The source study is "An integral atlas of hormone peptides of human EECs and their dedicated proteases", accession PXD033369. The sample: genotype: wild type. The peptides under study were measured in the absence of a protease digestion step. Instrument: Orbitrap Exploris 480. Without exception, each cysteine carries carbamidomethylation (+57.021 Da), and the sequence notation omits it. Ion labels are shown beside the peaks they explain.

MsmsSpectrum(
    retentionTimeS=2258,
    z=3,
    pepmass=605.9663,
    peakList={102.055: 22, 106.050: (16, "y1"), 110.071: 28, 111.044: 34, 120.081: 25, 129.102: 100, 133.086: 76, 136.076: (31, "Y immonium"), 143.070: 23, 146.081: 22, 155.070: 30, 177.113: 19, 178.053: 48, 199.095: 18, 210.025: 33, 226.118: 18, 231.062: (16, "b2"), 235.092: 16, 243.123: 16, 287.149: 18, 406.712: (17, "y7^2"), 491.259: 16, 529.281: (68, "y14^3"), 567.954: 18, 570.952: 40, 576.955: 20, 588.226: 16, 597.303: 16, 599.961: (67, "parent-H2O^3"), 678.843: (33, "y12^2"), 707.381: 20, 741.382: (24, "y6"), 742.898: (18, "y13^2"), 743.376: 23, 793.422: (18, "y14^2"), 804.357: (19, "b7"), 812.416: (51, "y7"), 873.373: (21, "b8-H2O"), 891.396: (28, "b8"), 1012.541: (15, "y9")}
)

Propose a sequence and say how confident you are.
{"DDTKCLASIAKKTYDS": "99%"}